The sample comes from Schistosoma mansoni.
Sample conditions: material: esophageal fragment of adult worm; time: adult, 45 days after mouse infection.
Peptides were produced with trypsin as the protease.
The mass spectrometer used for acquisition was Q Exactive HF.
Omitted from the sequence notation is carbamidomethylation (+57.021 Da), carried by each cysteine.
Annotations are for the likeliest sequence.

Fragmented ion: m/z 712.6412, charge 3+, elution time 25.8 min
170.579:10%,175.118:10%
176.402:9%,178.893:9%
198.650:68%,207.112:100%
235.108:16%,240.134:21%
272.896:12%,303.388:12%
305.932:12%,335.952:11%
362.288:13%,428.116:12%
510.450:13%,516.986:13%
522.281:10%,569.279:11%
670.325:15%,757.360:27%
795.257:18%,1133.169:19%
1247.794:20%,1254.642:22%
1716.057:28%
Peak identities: 175.12 -> y(1); 207.11 -> a(2); 235.11 -> b(2); 569.28 -> y(4); 670.33 -> y(5); 757.36 -> y(6)
Top candidate: SFEEKVDENEGDSTEHQR [probable]
Mods: none
Molecular formula: C86H130N26O38
Calculated monoisotopic mass: 2134.9039 Da
Mass error: -1.0 ppm
Bond coverage: 5 of 17
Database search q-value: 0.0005
Source protein: Sh3 domain-binding glutamic acid-rich-like protein (G4VTS1)
Protein's organism: Schistosoma mansoni
Precursor neutral mass: 2134.902 Da
Order not shown by the fragments: S1-F2, E3-D12, E15-Q17